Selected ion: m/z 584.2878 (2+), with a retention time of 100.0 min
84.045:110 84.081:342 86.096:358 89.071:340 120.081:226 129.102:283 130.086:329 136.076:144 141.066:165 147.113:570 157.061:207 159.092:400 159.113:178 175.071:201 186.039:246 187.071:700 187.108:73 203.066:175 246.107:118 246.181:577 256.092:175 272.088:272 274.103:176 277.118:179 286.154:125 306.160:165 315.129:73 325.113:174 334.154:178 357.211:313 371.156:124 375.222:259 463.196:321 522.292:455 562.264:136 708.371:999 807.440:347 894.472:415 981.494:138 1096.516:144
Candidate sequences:
- AN[Deamidated]SSVWFEVK (confidence 98%)
Precursor mass error: +0.2 ppm
Share of listed intensity explained: 80%
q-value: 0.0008
Order not shown by the fragments: A1-N2
Peak annotations: y5 at 708.371 | b2 at 187.071 | y2 at 246.181 | y1 at 147.113 | y4 at 522.292 | y7 at 894.472 | Imm-W at 159.092 | y6 at 807.440 | Imm-K-NH3 at 84.081 | y1-NH3 at 130.086 | int(WFE) at 463.196 | y3-H2O at 357.211 | y1-H2O at 129.102 | y3 at 375.222 | Imm-F at 120.081 | int(SS-H2O) at 157.061 | int(SS) at 175.071 | int(FE) at 277.118 | int(SV-CO) at 159.113 | int(WF) at 334.154 | b3 at 274.103 | int(N[Deamidated]S) at 203.066 | b3-H2O at 256.092 | int(WF-CO) at 306.160 | int(VWFE) at 562.264 | int(VW) at 286.154 | a3 at 246.107 | Imm-E-H2O at 84.045 | int(SV) at 187.108

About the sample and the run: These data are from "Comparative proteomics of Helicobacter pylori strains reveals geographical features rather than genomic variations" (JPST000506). Sample details: organism: Helicobacter pylori. Digest: trypsin.